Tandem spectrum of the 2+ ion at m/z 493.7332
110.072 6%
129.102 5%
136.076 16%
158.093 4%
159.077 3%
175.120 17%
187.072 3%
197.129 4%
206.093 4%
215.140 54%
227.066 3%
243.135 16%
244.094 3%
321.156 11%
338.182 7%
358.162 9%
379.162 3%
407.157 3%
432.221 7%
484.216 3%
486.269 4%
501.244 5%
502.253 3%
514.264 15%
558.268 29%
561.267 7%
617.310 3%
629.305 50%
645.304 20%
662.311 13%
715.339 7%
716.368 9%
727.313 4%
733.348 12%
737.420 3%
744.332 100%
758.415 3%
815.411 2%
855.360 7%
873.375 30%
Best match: LEDAGYYR
Certainty: 99%
PTMs: none; Theoretical neutral mass: 985.4505 Da; Precursor mass error: +1.4 ppm; Matched intensity: 74%; Bonds covered: 7 of 7; Protein: Interleukin-1 receptor type 2 (IL1R2, P27930); Residues: 199-206; Protein's organism: Homo sapiens; Order not shown by the fragments: none
Peak identities: y6+ 744.332, a2+ 215.140, y5+ 629.305, y7+ 873.375, y4+ 558.268, y1+ 175.120, b2+ 243.135, Imm-Y 136.076, y2-NH3+ 321.156, b3+ 358.162, y2+ 338.182, y7-H2O+ 855.360, y3+ 501.244, y1-NH3+ 158.093, y6-NH3+ 727.313, internal DAG 244.094, internal DA 187.072, internal DAGY 407.157, internal DA-CO 159.077, y3-NH3+ 484.216

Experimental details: This one is from Homo sapiens. The method of fragmentation was HCD.